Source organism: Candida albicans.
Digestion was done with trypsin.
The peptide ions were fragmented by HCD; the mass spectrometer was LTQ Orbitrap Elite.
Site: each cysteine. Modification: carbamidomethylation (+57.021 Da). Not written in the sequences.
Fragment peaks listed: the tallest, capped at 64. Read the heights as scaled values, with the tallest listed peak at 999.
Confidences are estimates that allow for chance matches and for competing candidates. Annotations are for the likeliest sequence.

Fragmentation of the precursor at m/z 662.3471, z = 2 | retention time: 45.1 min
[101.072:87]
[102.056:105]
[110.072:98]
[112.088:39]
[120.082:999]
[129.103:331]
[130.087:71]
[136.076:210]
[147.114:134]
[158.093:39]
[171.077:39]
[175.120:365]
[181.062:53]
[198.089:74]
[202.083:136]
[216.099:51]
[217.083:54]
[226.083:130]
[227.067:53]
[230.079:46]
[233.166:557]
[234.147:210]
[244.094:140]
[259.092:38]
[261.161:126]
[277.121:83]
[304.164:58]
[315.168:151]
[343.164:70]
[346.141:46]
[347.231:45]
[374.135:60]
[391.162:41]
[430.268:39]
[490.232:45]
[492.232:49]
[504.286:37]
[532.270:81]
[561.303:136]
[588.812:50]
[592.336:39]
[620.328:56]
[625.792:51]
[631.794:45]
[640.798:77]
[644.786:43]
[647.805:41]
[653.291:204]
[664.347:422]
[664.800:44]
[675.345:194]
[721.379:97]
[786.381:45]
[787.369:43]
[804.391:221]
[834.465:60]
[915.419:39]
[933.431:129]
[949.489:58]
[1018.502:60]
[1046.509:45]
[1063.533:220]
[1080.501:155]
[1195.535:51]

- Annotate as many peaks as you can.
  147.114,y1+ +K
234.147,y2+ +S
492.232,y4+ +EE
620.328,y5+ +K
721.379,y6+ +T
834.465,y7+ +L
949.489,y8+ +D
1063.533,y9+ +N
532.270,y9++
588.812,y10++ +I
261.161,b2+ +FI
490.232,b4+ +ND
129.103,y1-H2O+
130.087,y1-NH3+
1046.509,y9-NH3+
233.166,a2+
343.164,IND internal
102.056,Imm-E
120.082,Imm-F

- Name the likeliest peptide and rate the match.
  FINDLTKEESK (0.99)

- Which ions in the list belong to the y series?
  y1, y2, y4, y5, y6, y7, y8, y9 and y10.

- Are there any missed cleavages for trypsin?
  Missed cleavages: 1; C-terminal to K7.

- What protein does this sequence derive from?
  ATP synthase subunit K, mitochondrial (CAALFM_C203210WA, A0A1D8PGV8), residues 64 to 74.